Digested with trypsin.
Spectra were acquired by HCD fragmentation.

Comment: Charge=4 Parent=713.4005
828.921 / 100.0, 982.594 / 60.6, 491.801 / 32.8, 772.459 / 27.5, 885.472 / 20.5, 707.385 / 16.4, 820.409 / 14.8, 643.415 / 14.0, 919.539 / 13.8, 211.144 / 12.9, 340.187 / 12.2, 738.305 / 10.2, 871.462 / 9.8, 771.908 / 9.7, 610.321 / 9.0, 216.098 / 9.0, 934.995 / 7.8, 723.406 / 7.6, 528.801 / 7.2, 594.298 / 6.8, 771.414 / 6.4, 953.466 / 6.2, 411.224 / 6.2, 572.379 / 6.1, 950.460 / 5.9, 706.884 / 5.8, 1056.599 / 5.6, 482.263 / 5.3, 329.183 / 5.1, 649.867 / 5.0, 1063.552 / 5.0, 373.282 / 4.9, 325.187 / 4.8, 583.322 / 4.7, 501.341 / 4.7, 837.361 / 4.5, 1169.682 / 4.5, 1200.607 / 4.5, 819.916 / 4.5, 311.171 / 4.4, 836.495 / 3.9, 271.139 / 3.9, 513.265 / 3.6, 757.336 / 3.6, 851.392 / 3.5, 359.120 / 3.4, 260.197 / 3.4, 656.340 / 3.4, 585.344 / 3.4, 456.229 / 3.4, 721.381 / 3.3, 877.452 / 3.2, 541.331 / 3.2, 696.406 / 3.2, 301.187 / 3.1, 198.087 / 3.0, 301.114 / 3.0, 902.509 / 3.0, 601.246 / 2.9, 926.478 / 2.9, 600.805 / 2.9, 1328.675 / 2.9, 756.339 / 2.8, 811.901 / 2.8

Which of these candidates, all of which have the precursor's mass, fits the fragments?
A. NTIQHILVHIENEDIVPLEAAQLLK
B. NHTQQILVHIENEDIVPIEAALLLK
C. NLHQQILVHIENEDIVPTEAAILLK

A, that is, NTIQHILVHIENEDIVPLEAAQLLK. The counts of b and y ions that match are 24 for A, 2 for B and 2 for C.

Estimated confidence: 99%
Identified fragments:
* 198.087 = b2-H2O
* 211.144 = int PL
* 216.098 = b2
* 260.197 = y2
* 271.139 = int AAQ
* 301.187 = a3
* 311.171 = b3-H2O
* 329.183 = b3
* 340.187 = int PLE
* 359.120 = int NED
* 373.282 = y3
* 411.224 = int PLEA
* 482.263 = int PLEAA
* 491.801 = y9 2+
* 501.341 = y4
* 528.801 = b9 2+
* 541.331 = y10 2+
* 572.379 = y5
* 585.344 = b10 2+
* 594.298 = b5
* 610.321 = int PLEAAQ
* 643.415 = y6
* 649.867 = b11 2+
* 706.884 = b12 2+
* 707.385 = b6
* 771.414 = b13 2+
* 771.908 = b13 2+ isotope
* 772.459 = y7
* 819.916 = b14-H2O 2+
* 820.409 = b14-NH3 2+
* 828.921 = b14 2+
* 885.472 = b15 2+
* 902.509 = b8-NH3
* 919.539 = b8
* 926.478 = b16-NH3 2+
* 934.995 = b16 2+
* 982.594 = y9
* 1056.599 = b9
* 1169.682 = b10